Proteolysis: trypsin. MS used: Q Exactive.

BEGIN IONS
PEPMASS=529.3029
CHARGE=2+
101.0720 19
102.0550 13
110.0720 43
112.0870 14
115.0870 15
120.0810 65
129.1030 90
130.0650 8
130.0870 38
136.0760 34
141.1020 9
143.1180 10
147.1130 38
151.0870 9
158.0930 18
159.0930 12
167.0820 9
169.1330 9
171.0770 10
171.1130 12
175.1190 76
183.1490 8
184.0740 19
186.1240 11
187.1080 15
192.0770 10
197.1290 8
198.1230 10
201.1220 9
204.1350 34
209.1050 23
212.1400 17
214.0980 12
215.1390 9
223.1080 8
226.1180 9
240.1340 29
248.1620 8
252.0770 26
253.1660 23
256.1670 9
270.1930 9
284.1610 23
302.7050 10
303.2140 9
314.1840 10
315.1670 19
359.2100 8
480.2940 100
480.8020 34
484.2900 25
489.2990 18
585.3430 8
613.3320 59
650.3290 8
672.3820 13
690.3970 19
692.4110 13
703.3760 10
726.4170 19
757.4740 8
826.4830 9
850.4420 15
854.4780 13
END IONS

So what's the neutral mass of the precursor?
Subtract 1.00728 from the m/z and multiply the result by 2: 1056.591 Da.

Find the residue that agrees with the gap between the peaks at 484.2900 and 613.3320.
Observed 129.0420, residue mass 129.0426, matched to glutamate (E).

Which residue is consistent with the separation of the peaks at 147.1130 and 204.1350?
Difference 57.0220, in line with glycine (G) (residue mass 57.0215).

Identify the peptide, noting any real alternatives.
LRVDEIQGK (confidence 99%)

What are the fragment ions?
101.0720 -> Imm-Q | 102.0550 -> Imm-E | 112.0870 -> Imm-R-NH3 | 129.1030 -> y1-H2O | 130.0870 -> y1-NH3 | 147.1130 -> y1 | 186.1240 -> y2-H2O | 187.1080 -> y2-NH3 | 204.1350 -> y2 | 253.1660 -> b2-NH3 | 270.1930 -> b2 | 314.1840 -> y3-H2O | 315.1670 -> y3-NH3 | 484.2900 -> b4 | 613.3320 -> b5 | 726.4170 -> b6 | 826.4830 -> a7 | 854.4780 -> b7

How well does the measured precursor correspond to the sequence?
A theoretical m/z of 529.3037 puts the error at -1.4 ppm.

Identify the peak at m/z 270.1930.
m/z 270.1930, ion b2, the first 2 residues (LR), charge 1+.